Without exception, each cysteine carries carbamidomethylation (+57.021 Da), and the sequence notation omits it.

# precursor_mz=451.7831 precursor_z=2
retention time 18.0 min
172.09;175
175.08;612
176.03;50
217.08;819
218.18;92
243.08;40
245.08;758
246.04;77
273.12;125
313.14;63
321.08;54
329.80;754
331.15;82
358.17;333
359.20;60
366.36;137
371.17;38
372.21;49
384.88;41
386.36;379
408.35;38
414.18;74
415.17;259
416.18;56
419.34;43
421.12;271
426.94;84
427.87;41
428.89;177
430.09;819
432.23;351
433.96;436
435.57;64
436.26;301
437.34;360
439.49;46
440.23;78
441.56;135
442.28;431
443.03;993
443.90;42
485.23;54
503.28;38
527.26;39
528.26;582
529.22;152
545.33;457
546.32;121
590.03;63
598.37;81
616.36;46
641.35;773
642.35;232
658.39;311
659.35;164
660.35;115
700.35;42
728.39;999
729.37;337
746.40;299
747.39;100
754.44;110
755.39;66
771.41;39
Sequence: MLILTRR 0.99
Source protein: Translational regulator CsrA (csrA, Q9KUH3); Protein positions: 1-7; Order taken from the database: none
Peaks accounted for: 175.08 = y1 +R | 331.15 = y2 +R | 432.23 = y3 +T | 545.33 = y4 +L | 273.12 = y4 2+ | 658.39 = y5 +I | 329.80 = y5 2+ | 771.41 = y6 +L | 386.36 = y6 2+ | 245.08 = b2 +ML | 358.17 = b3 +I | 728.39 = b6 +LTR | 313.14 = y2-H2O | 414.18 = y3-H2O | 415.17 = y3-NH3 | 527.26 = y4-H2O | 754.44 = y6-NH3 | 217.08 = a2 | 443.03 = parent-H2O 2+ | 359.20 = b3 M+1 | 416.18 = y3-NH3 M+1 | 546.32 = y4 M+1 | 659.35 = y5 M+1 | 729.37 = b6 M+1 | 755.39 = y6-NH3 M+1

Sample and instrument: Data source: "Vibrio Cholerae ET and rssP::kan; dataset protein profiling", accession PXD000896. Sample organism: Vibrio cholerae. The study asks how the rhomboid-like protease rhombosortase (RssP) affects the release of GlyGly-CTERM proteins such as the serine protease VesB by Vibrio cholerae. Culture supernatants of wild type and an rssP::kan insertion mutant grown in LB were pooled from three experiments, separated by SDS-PAGE into ten gel segments and compared by spectral counting. Sample details: strain: N16961 (El Tor O1); material: culture supernatant; genotype: rssP::kan (rhombosortase VC1981 insertion mutant); medium: LB broth; fraction: gel segment 10. Enzymatic digestion was performed using trypsin. Acquisition instrument: LTQ Orbitrap Velos. The fragment scans are low resolution (about ±0.5 m/z).